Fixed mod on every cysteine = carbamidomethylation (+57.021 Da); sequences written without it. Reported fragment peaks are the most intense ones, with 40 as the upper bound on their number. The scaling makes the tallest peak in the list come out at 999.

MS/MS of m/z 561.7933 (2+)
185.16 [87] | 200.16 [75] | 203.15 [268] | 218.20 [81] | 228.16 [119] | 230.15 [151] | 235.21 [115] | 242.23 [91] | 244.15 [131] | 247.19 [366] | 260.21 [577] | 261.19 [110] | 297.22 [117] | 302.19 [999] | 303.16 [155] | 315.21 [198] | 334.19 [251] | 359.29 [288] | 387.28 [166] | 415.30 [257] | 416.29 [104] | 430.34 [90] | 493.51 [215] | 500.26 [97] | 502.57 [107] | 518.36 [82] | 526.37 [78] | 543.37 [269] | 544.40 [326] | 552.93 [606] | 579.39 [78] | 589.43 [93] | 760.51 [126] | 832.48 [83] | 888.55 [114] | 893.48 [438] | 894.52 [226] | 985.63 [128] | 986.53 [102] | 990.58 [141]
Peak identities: y2 = 244.15, y3 = 315.21, y4 = 416.29, y5 = 579.39, y9 = 893.48, b2 = 230.15, b6 = 544.40, y3-H2O = 297.22, b6-H2O = 526.37, parent-H2O(2+) = 552.93, y9 M+1 = 894.52
Suggested sequence: TQGGSLYTAPK
Est. probability: 0.99
Mods: none
Precursor error: +0.3 ppm
Intensity explained: 30%
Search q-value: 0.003
Neutral mass: 1121.572 Da

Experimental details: An anaerobic enrichment culture dominated by Acetobacterium wieringae (with a minor Comamonas sp.) was grown on H2/bicarbonate with or without isoprene to find proteins involved in isoprene reduction to methylbutene. Label-free comparative metaproteomics of replicate cultures from both conditions was combined with metagenome-assembled genomes. Recorded for this sample: organism: enrichment culture (Acetobacterium wieringae and Comamonas sp.); material: cells; medium: H2/bicarbonate minimal medium; treatment: isoprene; time: 10 days. enzyme=trypsin. The measurements used Orbitrap Fusion Lumos as the mass spectrometer and HCD for fragmentation. Fragment masses are of low resolution, good to about 0.5 m/z.